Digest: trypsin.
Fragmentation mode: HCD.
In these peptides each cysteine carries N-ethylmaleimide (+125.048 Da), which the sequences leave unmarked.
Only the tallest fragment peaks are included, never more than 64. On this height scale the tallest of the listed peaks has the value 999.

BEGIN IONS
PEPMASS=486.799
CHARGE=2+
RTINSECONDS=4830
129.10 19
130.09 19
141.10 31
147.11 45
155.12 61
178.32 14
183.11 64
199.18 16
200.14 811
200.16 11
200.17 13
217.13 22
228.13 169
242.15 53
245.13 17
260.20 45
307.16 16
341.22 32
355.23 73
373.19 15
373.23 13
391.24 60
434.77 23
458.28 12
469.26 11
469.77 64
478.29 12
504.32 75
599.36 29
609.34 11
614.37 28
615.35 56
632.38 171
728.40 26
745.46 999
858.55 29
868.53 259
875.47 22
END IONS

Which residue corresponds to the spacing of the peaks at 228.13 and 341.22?
The separation is 113.09, consistent with leucine or isoleucine (L/I) at residue mass 113.08.

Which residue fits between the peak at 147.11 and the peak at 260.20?
Difference 113.09, in line with leucine or isoleucine (L/I) (residue mass 113.08).

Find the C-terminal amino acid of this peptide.
K = lysine.

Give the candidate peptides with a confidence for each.
NILQLMLK
Conf.: 0.99

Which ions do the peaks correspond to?
147.11 (y1); 260.20 (y2); 391.24 (y3); 504.32 (y4); 632.38 (y5); 745.46 (y6); 373.23 (y6^2); 858.55 (y7); 228.13 (b2); 341.22 (b3); 129.10 (y1-18); 130.09 (y1-17); 615.35 (y5-17); 200.14 (a2); 478.29 (p-17^2); 242.15 (internal LQ); 245.13 (internal LM); 355.23 (internal ILQ); 373.19 (internal QLM)